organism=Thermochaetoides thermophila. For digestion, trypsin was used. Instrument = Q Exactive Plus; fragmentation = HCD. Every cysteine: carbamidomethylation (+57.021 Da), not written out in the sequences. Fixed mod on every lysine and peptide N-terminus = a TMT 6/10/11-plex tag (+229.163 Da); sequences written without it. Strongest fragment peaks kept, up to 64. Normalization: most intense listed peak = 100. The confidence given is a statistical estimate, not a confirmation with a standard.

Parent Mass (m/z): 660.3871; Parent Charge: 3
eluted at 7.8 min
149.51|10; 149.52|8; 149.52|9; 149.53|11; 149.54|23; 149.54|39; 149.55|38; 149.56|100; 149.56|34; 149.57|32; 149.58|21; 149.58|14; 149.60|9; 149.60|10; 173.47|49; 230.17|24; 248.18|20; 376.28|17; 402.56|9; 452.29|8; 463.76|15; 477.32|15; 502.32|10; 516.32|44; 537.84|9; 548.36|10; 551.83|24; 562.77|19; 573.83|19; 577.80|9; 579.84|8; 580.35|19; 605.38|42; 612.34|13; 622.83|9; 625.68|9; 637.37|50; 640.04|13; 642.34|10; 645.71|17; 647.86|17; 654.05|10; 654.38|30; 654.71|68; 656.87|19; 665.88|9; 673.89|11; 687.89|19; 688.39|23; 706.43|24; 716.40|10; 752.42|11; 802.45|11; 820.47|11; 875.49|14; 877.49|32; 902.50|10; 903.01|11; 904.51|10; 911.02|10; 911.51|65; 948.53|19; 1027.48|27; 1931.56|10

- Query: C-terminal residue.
  Lysine [K].

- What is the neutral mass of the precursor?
  Result 1978.139 Da; calc: (m/z − 1.00728) × 3.

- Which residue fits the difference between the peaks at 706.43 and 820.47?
  A residue mass of 114.04, that of asparagine (N), matches the observed gap of 114.04.

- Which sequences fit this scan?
  KTNTQAGNTGATK
P(correct): 99%
Other candidates: -

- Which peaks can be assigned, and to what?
  - tag ion, 230.17
- y1, 376.28
- b4^2, 452.29
- y2, 477.32
- b5^2, 516.32
- y3, 548.36
- b6^2, 551.83
- b7^2, 580.35
- y4, 605.38
- b8^2, 637.37
- p-H2O^3, 654.38
- p-NH3^3, 654.71
- b9^2, 687.89
- b9^2 isotope, 688.39
- y5, 706.43
- b10^2, 716.40
- b12^2, 802.45
- y6, 820.47
- y7, 877.49
- y8, 948.53

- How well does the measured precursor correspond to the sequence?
  theoretical_mz=660.3878; error=-1.1 ppm.